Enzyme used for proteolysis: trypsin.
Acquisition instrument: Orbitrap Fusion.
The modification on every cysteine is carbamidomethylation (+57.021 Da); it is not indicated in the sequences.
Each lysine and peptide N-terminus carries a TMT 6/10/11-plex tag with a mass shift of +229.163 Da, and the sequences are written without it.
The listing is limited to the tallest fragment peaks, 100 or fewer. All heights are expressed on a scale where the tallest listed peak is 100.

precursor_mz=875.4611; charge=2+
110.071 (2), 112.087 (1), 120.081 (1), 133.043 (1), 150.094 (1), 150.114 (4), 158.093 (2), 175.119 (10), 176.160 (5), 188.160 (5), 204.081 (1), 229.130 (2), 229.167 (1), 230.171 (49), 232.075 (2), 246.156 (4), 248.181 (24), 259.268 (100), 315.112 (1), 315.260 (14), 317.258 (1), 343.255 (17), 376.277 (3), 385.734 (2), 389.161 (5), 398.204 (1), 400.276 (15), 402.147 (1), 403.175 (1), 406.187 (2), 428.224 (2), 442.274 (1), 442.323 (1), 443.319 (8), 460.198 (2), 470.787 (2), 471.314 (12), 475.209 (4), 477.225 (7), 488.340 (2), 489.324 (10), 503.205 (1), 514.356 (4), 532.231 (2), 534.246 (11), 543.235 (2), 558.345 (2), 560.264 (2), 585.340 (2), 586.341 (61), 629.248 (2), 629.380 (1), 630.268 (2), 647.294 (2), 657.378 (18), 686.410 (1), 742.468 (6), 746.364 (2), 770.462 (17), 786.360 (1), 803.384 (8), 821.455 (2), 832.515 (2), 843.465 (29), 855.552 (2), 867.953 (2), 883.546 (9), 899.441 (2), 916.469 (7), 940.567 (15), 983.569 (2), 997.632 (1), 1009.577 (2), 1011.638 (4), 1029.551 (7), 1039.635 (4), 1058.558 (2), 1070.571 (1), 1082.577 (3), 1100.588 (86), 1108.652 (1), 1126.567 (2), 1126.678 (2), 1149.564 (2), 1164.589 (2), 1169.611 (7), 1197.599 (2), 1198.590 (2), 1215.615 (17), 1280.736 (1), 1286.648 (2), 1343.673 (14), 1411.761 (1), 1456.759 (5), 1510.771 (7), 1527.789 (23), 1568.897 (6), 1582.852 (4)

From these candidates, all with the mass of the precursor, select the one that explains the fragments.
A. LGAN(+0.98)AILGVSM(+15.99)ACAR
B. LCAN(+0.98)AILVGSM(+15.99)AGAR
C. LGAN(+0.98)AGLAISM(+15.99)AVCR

Chosen: A (LGAN(+0.98)AILGVSM(+15.99)ACAR). Matched b and y ion counts: 15 for A, 3 for B and 7 for C.

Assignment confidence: 0.99
Annotation:
1100.59: y11-CH4SO
586.34: b4
230.17: tag ion
843.47: precursor-CH4SO²⁺
657.38: b5
1215.62: y12-CH4SO
770.46: b6
343.26: b1
400.28: b2
940.57: b8
315.26: a1
1343.67: y14-CH4SO
471.31: b3
175.12: y1
883.55: b7
803.38: y8-CH4SO
443.32: a3
477.23: y4
916.47: y9-CH4SO
1029.55: y10-CH4SO
742.47: a6
389.16: y3-NH3
1039.64: b9
246.16: y2
1011.64: a9
647.29: y6-CH4SO
460.20: y4-NH3
158.09: y1-NH3
558.35: a4
406.19: y3
1164.59: y11
229.13: y2-NH3
746.36: y7-CH4SO
1286.65: y13-CH4SO
560.26: y5-CH4SO
1126.68: b10
855.55: a7
133.04: immonium C(cam)
1108.65: b10-H2O
112.09: immonium R-NH3
629.38: a5
1280.74: b12-CH4SO